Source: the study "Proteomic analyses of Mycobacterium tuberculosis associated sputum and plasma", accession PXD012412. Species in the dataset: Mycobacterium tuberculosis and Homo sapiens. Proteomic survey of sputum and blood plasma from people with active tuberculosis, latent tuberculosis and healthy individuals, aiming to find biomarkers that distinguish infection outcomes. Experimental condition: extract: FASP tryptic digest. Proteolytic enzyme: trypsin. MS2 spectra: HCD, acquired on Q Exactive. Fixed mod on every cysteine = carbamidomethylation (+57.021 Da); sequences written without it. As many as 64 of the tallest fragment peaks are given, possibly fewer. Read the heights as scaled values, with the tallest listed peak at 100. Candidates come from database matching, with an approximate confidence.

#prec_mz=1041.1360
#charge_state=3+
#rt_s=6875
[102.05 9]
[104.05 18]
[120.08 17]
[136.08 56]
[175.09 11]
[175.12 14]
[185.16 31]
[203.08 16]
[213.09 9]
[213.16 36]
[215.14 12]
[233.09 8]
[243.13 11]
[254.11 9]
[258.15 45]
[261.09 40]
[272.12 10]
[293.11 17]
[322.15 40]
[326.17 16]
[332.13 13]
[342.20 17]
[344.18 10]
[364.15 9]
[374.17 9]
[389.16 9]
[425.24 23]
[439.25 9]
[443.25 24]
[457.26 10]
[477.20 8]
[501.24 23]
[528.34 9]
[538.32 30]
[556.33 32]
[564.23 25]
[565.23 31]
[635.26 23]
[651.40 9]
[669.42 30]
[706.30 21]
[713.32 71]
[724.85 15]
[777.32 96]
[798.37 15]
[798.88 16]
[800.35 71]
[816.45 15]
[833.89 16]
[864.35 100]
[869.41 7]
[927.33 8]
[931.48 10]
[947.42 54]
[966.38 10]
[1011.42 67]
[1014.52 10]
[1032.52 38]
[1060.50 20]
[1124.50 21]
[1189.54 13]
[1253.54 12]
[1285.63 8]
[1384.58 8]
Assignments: 175.12 y1 +R, 322.15 y2 +M(ox), 565.23 y4 +QD, 777.32 y6 +PD, 389.16 y6 2+, 864.35 y7 +S, 1011.42 y8 +F, 1124.50 y9 +L, 1253.54 y10 +E, 1384.58 y11 +M, 213.16 b2 +VI, 342.20 b3 +E, 443.25 b4 +T, 556.33 b5 +L, 669.42 b6 +L, 816.45 b7 +M(ox), 931.48 b8 +D, 1032.52 b9 +T, 258.15 y2-CH4SO, 501.24 y4-CH4SO, 332.13 y5-NH3 2+, 713.32 y6-CH4SO, 800.35 y7-CH4SO, 947.42 y8-CH4SO, 1060.50 y9-CH4SO, 1189.54 y10-CH4SO, 425.24 b4-H2O, 538.32 b5-H2O, 651.40 b6-H2O, 1285.63 b12-H2O, 185.16 a2, 528.34 a5, 175.09 internal AM-CO, 203.08 internal AM, 213.09 internal PD, 215.14 internal TL, 233.09 internal ME-CO, 243.13 internal IE, 254.11 internal PSS-H2O, 261.09 internal ME, 272.12 internal PSS, 293.11 internal YE, 326.17 internal IET-H2O, 344.18 internal IET, 364.15 internal YEA, 374.17 internal MEL, 457.26 internal IETL, 477.20 internal LM(ox)DT, 564.23 internal PSSYE, 635.26 internal PSSYEA, 102.05 imm E, 104.05 imm M, 120.08 imm F, 136.08 imm Y
Plausible peptides:
1. VIETLLM(ox)DTPSSYEAAMELFSPDQDM(ox)R	99%
Chemical formula: C133H209N31O49S3 | Precursor mass error: -3.7 ppm | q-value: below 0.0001 | Protein match: Uteroglobin (SCGB1A1, P11684) | Protein's organism: Homo sapiens | Residues the ladder does not order: V1-I2, P10-A16, P22-D23, Q24-D25